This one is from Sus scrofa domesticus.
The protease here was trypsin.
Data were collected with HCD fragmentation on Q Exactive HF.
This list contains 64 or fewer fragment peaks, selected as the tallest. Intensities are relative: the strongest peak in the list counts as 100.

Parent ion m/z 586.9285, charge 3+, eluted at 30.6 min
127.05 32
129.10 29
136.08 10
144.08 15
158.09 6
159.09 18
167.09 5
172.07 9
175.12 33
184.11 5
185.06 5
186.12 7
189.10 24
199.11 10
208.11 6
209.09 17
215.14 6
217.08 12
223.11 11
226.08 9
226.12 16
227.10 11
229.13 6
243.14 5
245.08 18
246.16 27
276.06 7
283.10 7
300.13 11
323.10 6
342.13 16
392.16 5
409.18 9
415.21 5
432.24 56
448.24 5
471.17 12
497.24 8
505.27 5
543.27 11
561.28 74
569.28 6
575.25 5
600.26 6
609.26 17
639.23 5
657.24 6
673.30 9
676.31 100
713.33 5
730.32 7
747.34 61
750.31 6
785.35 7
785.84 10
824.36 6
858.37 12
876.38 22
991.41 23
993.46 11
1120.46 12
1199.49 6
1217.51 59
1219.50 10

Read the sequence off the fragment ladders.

The uncharged mass of the precursor at m/z 586.9285 (3+) is 1757.764 Da.

Stepping through the y ions from the C-terminus, beginning from water plus a proton (19.018):
y1 175.12: +156.10 = R
y2 246.16: +71.04 = A
y3 432.24: +186.08 = W
y4 561.28: +129.04 = E
y5 676.31: +115.03 = D
y6 747.34: +71.03 = A
y7 876.38: +129.04 = E
y8 991.41: +115.03 = D
y9 1120.46: +129.05 = E
y10 1217.51: +97.05 = P
How far from the last y ion to MH+? 541.26 = an unassigned stretch

b ions: N-terminus first, starting mass one proton (1.007):
b1 172.07: +171.06 = N with the terminal +57.02
b2 300.13: +128.06 = Q

Joining the ladders at b 300.13 and y 1217.51: 242.14 = a gap that may be E + L/I, or K + N (this step gives no order)

Reading, N- to C-terminus: (cam)-NQ(242.14 Da)PEDEADEWAR (unresolved stretches are given as masses).

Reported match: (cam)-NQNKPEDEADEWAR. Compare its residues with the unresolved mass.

- NK: calculated 242.138, observed 242.14
Its calculated mass is 1757.761 Da, and the precursor gives 1757.764.

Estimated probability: 0.90
Ions assigned: 144.08 (a1), 158.09 (y1-NH3), 159.09 (imm(W)), 172.07 (b1), 175.12 (y1), 199.11 (internal PE-CO), 208.11 (y3-NH3 2+), 209.09 (internal PE-H2O), 217.08 (internal ED-CO), 227.10 (internal PE), 229.13 (y2-NH3), 243.14 (internal NK), 245.08 (internal ED), 246.16 (y2), 283.10 (b2-NH3), 300.13 (b2), 342.13 (internal PED), 415.21 (y3-NH3), 432.24 (y3), 471.17 (internal PEDE), 543.27 (y4-H2O), 561.28 (y4), 609.26 (y10 2+), 657.24 (internal PEDEAD), 673.30 (y11 2+), 676.31 (y5), 747.34 (y6), 785.35 (y13-H2O 2+), 785.84 (y13-NH3 2+), 858.37 (y7-H2O), 876.38 (y7), 991.41 (y8), 1120.46 (y9), 1199.49 (y10-H2O), 1217.51 (y10)